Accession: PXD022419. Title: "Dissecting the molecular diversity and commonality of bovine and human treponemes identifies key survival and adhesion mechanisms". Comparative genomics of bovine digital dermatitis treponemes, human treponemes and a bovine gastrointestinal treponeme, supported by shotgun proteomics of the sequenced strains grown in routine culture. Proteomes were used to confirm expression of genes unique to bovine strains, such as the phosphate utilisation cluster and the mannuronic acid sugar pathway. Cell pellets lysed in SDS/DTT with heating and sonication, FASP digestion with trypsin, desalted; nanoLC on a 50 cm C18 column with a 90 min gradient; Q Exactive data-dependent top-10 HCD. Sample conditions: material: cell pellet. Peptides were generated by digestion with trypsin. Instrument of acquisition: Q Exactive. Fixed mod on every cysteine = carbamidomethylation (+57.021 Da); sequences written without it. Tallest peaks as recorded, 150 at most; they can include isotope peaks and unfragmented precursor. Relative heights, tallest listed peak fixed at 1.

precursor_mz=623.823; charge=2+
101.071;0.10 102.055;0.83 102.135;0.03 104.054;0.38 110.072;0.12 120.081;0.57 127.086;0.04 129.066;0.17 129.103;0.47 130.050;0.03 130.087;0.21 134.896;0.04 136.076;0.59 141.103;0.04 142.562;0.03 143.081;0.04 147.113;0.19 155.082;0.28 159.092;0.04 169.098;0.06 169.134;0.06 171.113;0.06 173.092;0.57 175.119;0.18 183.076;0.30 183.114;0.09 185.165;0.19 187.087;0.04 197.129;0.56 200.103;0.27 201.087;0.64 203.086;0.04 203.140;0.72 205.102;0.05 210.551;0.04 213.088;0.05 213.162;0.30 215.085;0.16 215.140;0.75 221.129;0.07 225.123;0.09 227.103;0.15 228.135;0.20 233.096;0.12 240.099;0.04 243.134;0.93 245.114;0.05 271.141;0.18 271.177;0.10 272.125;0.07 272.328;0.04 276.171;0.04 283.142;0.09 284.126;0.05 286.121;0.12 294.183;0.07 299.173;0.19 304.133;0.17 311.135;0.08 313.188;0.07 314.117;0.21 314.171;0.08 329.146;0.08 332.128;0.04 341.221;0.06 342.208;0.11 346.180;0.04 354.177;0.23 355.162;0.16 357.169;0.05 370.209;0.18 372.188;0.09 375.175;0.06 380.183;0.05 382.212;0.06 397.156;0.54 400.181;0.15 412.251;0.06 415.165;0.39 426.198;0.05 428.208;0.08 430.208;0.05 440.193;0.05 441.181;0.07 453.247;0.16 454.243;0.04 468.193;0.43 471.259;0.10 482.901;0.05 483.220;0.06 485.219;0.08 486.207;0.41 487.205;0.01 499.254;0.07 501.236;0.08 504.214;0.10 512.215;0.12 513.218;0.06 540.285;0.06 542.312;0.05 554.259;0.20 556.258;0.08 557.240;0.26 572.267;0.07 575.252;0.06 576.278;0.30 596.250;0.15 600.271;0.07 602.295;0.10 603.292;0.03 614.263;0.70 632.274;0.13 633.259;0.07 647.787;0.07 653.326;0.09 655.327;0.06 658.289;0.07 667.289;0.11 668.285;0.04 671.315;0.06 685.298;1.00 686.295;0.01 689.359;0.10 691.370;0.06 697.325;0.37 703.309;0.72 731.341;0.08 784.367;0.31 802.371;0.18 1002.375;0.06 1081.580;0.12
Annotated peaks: y2 +IA 203.140; b2 +EA 201.087; b3 +M 332.128; b5 +TA 504.214; b6 +A 575.252; b7 +G 632.274; b8 +A 703.309; b9 +V 802.371; y3-18 314.171; b2-18 183.076; b3-18 314.117; b4-18 415.165; b5-18 486.207; b6-18 557.240; b7-18 614.263; b8-18 685.298; b9-18 784.367; a1 102.055; a2 173.092; a3 304.133; internal AAG 200.103; internal GAV 228.135; internal AAGA 271.141; internal AGAV 299.173; internal GAVI 341.221; imm(M) 104.054; b8-18 isotope 686.295
First choice: EAMTAAGAVIEIA
Est. probability: 99%
Alternatives: none in contention
Modifications: none
Theoretical neutral mass: 1245.6275 Da
Explained intensity: 40%
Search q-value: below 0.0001